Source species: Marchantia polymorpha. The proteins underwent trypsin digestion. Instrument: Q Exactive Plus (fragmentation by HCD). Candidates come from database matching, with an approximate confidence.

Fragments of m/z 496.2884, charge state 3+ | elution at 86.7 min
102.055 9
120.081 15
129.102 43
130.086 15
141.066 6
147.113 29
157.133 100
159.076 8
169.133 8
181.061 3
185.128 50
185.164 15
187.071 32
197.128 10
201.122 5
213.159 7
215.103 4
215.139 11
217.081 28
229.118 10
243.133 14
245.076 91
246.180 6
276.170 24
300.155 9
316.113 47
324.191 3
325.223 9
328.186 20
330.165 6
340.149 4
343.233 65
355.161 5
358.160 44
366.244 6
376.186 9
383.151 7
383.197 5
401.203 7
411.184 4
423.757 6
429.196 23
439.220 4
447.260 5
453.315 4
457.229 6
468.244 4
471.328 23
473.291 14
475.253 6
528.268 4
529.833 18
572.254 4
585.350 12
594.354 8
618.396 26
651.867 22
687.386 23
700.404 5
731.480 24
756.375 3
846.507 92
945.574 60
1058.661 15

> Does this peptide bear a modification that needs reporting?
Nope.

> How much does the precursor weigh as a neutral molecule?
1485.843 Da, from (m/z − 1.00728) × 3.

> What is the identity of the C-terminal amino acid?
Lysine, written K.

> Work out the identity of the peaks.
102.055 imm(E), 120.081 imm(F), 129.102 y1-H2O, 130.086 y1-NH3, 147.113 y1, 157.133 a2, 159.076 int AD-CO, 169.133 int PV-CO, 185.128 b2, 185.164 int LV-CO, 187.071 int AD, 197.128 int PV, 201.122 int DL-CO, 213.159 int LV, 215.103 int VD, 215.139 int EL-CO, 217.081 int DE-CO, 229.118 int DL, 243.133 int EL, 245.076 int DE, 246.180 y2, 276.170 int FK, 300.155 b3, 316.113 int ADE, 325.223 y3-H2O, 328.186 int LVD, 340.149 int DEL-H2O, 343.233 y3, 358.160 int DEL, 366.244 y6^2, 376.186 int DLF, 401.203 a4, 411.184 b4-H2O, 423.757 y7^2, 429.196 b4, 453.315 y4-H2O, 457.229 int DELV, 471.328 y4, 473.291 y8^2, 475.253 int VDLF, 529.833 y9^2, 585.350 y10-H2O^2, 594.354 y10^2, 618.396 y5, 651.867 y11^2, 687.386 y12^2, 731.480 y6, 756.375 b7, 846.507 y7, 945.574 y8, 1058.661 y9

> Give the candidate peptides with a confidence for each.
LADELVDLFKPVK [very strong, 99%]

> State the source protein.
Uncharacterized protein (Mp_3g21250, A0AAF6B364), residues 165 to 177 (other genes whose proteins hold it: 1).

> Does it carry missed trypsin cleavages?
It has none.